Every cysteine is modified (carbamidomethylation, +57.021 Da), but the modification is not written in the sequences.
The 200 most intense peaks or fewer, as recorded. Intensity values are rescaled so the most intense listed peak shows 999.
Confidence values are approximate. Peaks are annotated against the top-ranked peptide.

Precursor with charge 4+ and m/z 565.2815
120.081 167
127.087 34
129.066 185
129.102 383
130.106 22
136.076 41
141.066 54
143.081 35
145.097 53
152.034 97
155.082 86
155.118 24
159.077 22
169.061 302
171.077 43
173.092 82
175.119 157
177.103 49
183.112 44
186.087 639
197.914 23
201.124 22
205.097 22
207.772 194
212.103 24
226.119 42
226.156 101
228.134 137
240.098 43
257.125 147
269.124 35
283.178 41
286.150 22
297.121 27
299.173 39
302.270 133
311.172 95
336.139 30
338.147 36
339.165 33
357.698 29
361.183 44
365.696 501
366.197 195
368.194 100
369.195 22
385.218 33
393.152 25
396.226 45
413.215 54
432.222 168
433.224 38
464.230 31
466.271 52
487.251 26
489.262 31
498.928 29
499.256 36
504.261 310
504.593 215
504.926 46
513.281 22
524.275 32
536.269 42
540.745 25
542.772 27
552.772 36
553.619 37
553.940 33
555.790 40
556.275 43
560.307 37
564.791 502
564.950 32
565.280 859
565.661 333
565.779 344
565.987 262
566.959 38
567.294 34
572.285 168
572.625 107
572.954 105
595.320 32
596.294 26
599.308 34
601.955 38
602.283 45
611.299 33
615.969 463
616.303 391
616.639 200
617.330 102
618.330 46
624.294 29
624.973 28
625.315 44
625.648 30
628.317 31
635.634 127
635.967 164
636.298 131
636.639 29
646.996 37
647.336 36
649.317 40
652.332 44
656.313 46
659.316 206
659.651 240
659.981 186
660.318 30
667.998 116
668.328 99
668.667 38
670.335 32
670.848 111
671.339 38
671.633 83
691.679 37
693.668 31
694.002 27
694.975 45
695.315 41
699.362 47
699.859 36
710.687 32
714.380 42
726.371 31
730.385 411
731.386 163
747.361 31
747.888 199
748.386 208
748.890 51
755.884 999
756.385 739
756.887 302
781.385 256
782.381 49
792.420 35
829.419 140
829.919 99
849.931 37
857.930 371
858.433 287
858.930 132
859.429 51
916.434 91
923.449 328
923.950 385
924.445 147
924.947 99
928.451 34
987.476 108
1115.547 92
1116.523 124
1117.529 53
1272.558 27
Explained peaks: {"175.119": "y1", "361.183": "y3", "432.222": "y4", "730.385": "y7", "365.696": "y7 2+", "1115.547": "y12", "670.848": "y14 2+", "699.362": "y15 2+", "755.884": "y16 2+", "504.261": "y16 3+", "829.419": "y17 2+", "857.930": "y18 2+", "923.449": "y19 2+", "615.969": "y19 3+", "667.998": "y21 3+", "691.679": "y22 3+", "186.087": "b2", "257.125": "b3", "413.215": "b5", "572.285": "b12 2+", "286.150": "y2-H2O", "169.061": "b2-NH3", "240.098": "b3-NH3", "297.121": "b4-NH3", "385.218": "a5", "565.280": "precursor 4+", "127.087": "internal-GP-CO", "129.066": "internal-AG", "143.081": "internal-AA", "155.082": "internal-GP", "171.077": "internal-P[Oxidation]G", "177.103": "internal-GF-CO", "205.097": "internal-GF", "226.156": "internal-PK", "228.134": "internal-AGV", "283.178": "internal-GPK", "299.173": "internal-P[Oxidation]GK", "336.139": "internal-MGF", "396.226": "internal-P[Oxidation]GPK", "556.275": "internal-P[Oxidation]GKAGE", "120.081": "imm F", "366.197": "y7 2+ M+1", "433.224": "y4 M+1", "504.593": "y16 3+ M+1", "504.926": "y16 3+ M+2", "616.303": "y19 3+ M+1", "616.639": "y19 3+ M+2", "668.328": "y21 3+ M+1", "668.667": "y21 3+ M+2", "699.859": "y15 2+ M+1", "731.386": "y7 M+1", "756.385": "y16 2+ M+1", "756.887": "y16 2+ M+2", "829.919": "y17 2+ M+1", "858.433": "y18 2+ M+1", "858.930": "y18 2+ M+2", "859.429": "y18 2+ M+3", "923.950": "y19 2+ M+1", "924.445": "y19 2+ M+2", "924.947": "y19 2+ M+3"}
Peptide call: GQAGVMGFP[Oxidation]GPKGAAGEP[Oxidation]GKAGER (likely)

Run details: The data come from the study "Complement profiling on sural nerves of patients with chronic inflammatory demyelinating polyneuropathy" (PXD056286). Sample from Homo sapiens. Sample details: material: sural nerve. The digestion used trypsin. Instrument: Q Exactive HF, HCD.